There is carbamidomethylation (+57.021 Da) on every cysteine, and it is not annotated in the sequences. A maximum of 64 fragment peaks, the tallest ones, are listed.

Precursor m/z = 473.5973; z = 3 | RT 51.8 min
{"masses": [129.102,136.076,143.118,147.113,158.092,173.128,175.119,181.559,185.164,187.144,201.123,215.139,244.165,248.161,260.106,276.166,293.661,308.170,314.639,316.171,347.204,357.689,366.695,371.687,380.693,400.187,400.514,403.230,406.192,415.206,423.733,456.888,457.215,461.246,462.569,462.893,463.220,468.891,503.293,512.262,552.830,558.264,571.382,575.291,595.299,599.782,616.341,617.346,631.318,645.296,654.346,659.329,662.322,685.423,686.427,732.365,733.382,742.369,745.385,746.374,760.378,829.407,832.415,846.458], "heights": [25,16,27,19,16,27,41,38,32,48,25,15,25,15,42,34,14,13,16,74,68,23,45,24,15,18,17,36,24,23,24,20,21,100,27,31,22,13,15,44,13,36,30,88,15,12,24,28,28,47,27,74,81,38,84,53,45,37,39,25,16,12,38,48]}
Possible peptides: {"NAEVAHQAQLLPK": "very likely"}
Mods: none
Monoisotopic mass: 1417.7678 Da
Error: +1.6 ppm
Share of listed intensity explained: 7%
Bond coverage: 5 of 12
From protein: WD repeat- and FYVE domain-containing protein 4 (Wdfy4, E9Q2M9)
Position in protein: 1493-1505
Observed mass: 1417.770 Da
Residues the ladder does not order: N1-A2, A5-L11
Labelled peaks: {"147.11": "y1 +K", "244.17": "y2 +P", "503.29": "y9²⁺", "552.83": "y10²⁺ +V", "617.35": "y11²⁺ +E", "129.10": "y1-H2O", "158.09": "a2"}
Probable co-eluting peptide: AVHGFFTSNNATR, 3+, precursor 474.57. Ions: y1 175.12, y2 276.17, b3 308.17, y3 347.20, y4 461.25, b5 512.26, y5 575.29, b6 659.33, y6 662.32, b7 760.38

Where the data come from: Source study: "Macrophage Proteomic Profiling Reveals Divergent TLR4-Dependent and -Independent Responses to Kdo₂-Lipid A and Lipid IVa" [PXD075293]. The sample originates from Mus musculus. Sample details: strain: immortalized bone-marrow-derived macrophages (iBMDM); material: cells; genotype: wild type; treatment: Pam3CSK4 priming then transfected Kdo2-lipid A (double stimulation); time: 6 h priming then 24 h transfection. Cleaved with trypsin. Instrument: LTQ Orbitrap Elite, HCD.